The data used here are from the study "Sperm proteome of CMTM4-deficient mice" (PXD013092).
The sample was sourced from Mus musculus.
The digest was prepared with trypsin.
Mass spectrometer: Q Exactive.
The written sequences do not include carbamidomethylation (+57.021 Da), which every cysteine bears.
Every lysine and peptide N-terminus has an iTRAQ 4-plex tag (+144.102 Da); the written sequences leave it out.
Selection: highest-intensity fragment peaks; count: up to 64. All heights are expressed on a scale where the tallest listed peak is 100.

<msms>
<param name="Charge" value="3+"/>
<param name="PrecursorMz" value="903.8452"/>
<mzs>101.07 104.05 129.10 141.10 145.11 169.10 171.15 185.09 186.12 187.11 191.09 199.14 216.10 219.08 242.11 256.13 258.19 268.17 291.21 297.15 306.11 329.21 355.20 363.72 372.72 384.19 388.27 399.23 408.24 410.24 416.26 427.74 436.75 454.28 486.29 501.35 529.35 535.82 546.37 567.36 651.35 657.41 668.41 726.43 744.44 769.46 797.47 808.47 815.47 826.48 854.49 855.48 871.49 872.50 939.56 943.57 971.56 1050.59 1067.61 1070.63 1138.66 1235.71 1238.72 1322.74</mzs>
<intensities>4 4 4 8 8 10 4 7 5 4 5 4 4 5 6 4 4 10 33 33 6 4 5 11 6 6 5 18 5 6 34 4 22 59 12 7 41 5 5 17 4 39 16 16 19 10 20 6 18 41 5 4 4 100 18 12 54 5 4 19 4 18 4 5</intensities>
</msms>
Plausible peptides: {"ISALQSAGVVVSMSPAQLGTTIYK": 0.99}
Modified residues: only the fixed ones | Molecular formula: C115[13C]6H205N29[15N]2O36S | Calculated mass: 2708.5026 Da | Precursor error: +4.1 ppm | Intensity explained: 85% | Bonds covered: 20 of 23 | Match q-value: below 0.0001 | Species: Mus musculus
Annotated peaks:
mz,ion
101.07,immonium Q
104.05,immonium M
141.10,PA-CO internal
145.11,intact tag
169.10,PA internal
171.15,VV-CO internal
185.09,SP internal
187.11,VS internal
191.09,SM-CO internal
199.14,VV internal
216.10,QS internal
219.08,SM internal
256.13,SPA internal
258.19,b1+
291.21,y1+
297.15,PAQ internal
306.11,SMS internal
384.19,SPAQ internal
388.27,a3+
410.24,PAQL internal
416.26,b3+
454.28,y2+
501.35,a4+
529.35,b4+
567.36,y3+
657.41,b5+
668.41,y4+
726.43,b6-H2O+
744.44,b6+
769.46,y5+
797.47,b7-H2O+
808.47,y6-H2O+
815.47,b7+
826.48,y6+
854.49,b8-H2O+
855.48,b8-NH3+
872.50,b8+
939.56,y7+
943.57,a9+
971.56,b9+
1050.59,y8-NH3+
1067.61,y8+
1070.63,b10+
1138.66,y9+
1235.71,y10+
1238.72,b12-H2O+
1322.74,y11+